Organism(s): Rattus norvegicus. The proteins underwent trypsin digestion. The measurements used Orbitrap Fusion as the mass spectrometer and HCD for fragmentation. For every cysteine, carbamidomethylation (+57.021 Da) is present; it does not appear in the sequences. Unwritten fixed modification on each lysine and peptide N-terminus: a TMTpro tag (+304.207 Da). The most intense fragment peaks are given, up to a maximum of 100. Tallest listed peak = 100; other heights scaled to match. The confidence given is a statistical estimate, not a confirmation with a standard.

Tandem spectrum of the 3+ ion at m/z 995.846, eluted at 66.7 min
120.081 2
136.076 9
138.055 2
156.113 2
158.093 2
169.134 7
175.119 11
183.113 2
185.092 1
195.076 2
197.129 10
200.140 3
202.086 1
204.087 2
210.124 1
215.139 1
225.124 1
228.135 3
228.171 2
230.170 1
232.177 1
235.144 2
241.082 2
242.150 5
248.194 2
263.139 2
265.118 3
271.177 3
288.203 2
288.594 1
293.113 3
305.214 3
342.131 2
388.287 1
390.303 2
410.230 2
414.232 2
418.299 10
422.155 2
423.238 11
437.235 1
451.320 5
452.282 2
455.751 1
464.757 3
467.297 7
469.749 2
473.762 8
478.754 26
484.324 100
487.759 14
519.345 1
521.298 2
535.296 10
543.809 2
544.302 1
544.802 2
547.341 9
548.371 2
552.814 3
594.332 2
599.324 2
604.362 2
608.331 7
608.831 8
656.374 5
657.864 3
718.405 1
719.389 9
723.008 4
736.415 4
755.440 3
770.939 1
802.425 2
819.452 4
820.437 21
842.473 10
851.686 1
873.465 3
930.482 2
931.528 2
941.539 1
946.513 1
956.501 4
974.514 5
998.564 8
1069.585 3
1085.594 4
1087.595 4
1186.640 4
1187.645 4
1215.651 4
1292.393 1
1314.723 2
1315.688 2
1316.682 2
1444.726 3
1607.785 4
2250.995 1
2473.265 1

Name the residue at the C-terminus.
Arginine, i.e. R.

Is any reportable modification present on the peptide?
Reportable modification: yes; oxidation on M5.

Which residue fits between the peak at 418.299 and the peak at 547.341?
Measured gap 129.042 versus residue mass 129.043: a match to glutamate (E).

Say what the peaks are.
175.119 [y1 +R] | 288.203 [y2 +L] | 484.324 [y4 +PV] | 656.374 [y6 +GD] | 755.440 [y7 +V] | 842.473 [y8 +S] | 941.539 [y9 +V] | 998.564 [y10 +G] | 1085.594 [y11 +S] | 1186.640 [y12 +T] | 1315.688 [y13 +E] | 1444.726 [y14 +E] | 1607.785 [y15 +Y] | 418.299 [b1 +L] | 547.341 [b2 +E] | 604.362 [b3 +G] | 719.389 [b4 +D] | 158.093 [y1-17] | 271.177 [y2-17] | 467.297 [y4-17] | 802.425 [b5-64] | 873.465 [b6-64] | 974.514 [b7-64] | 1087.595 [b8-64] | 1215.651 [b9-64] | 1314.723 [b10-64] | 390.303 [a1] | 519.345 [a2] | 169.134 [int(PV-28)] | 197.129 [int(PV)] | 200.140 [int(QV-28)] | 215.139 [int(TI)] | 228.135 [int(QV)] | 235.144 [int(VY-28)] | 242.150 [int(IQ)] | 263.139 [int(VY)] | 265.118 [int(YE-28)] | 293.113 [int(YE)] | 414.232 [int(ATIQ)] | 422.155 [int(YEE)] | 136.076 [immonium Y] | 305.214 [cleaved tag] | 1187.645 [y12 iso1] | 1316.682 [y13 iso1]

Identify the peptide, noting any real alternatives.
LEGDM(+15.99)ATIQVYEETSGVSVGDPVLR
Estimated confidence: highly likely

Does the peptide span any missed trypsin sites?
No site was missed.

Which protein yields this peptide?
V-type proton ATPase catalytic subunit A (Atp6v1a, A0A1W2Q641), residues 103 to 127.

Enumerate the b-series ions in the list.
b1, b2, b3 and b4.